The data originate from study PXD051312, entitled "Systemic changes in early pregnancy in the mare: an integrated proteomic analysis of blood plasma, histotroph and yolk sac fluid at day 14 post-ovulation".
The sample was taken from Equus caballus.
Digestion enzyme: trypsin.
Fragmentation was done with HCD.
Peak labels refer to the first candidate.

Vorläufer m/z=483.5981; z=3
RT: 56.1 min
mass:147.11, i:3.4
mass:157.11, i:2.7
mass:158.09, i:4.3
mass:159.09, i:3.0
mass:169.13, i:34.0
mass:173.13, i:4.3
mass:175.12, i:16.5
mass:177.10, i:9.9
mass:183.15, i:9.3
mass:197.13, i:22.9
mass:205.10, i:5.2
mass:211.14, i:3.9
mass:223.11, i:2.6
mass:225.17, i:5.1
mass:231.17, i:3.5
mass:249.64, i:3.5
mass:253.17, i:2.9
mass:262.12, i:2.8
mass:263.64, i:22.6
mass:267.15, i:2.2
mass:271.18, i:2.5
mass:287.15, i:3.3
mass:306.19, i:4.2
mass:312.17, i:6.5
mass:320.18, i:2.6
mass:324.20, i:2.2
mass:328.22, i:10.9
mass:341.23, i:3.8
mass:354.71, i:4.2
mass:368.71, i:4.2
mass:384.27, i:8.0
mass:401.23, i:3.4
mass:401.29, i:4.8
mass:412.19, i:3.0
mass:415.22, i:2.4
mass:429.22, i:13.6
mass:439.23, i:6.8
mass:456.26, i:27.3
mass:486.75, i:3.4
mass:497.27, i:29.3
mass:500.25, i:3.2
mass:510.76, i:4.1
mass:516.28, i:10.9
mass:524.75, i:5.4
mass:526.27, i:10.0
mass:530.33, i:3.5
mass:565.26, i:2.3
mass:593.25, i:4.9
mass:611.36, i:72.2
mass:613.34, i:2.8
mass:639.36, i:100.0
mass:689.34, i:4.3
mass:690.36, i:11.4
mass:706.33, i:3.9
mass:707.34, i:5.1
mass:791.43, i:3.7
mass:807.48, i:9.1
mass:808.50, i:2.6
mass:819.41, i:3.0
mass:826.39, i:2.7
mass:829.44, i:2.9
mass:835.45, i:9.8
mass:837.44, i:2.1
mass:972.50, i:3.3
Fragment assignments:
175.12 → y1 +R
401.29 → y3 +LL
530.33 → y4 +E
690.36 → y5 +C[+57.0215]
497.27 → y7^2 +FR
341.23 → b3 +RLA
456.26 → b4 +D
524.75 → b8^2
157.11 → y1-18
158.09 → y1-17
271.18 → y2-17
829.44 → y6-17
415.22 → y6-17^2
253.17 → b2-17
324.20 → b3-17
439.23 → b4-17
593.25 → int FRC[+57.0215]E
Shortlist:
1) RLADFRC[+57.0215]ELLR [0.99]
Modified residues: carbamidomethylation on C7; Molecular formula: C62H105N21O17S; Error: +0.5 ppm; Explained intensity: 22%; Cleavages seen: 6 of 10; Precursor neutral mass: 1447.772 Da; Residues whose order the peaks leave open: R1-A3, F5-R6